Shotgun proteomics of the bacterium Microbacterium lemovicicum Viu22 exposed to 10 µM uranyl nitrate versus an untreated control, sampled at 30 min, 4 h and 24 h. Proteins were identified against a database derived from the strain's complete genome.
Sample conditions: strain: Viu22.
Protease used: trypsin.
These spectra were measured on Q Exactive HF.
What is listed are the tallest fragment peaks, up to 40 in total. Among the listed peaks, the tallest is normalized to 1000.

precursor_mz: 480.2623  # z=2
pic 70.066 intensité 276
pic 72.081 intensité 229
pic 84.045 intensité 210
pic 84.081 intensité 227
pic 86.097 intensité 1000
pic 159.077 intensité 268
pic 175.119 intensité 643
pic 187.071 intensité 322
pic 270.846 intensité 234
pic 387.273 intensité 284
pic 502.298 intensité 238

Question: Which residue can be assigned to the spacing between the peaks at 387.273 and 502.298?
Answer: Between the peaks lies a gap of 115.025, matching aspartate (D), for which the residue mass is 115.027.

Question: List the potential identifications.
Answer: ADGTIDVLR [98%]

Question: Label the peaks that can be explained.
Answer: [(86.097, "L/I immonium"), (175.119, "y_1"), (187.071, "b_2"), (387.273, "y_3"), (159.077, "a_2"), (502.298, "y_4"), (72.081, "V immonium")]

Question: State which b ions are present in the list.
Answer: b2.

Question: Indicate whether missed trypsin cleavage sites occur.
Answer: Zero missed sites.

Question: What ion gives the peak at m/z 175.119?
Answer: The peak at m/z 175.119 is y_1: the last residue (R), charge 1+.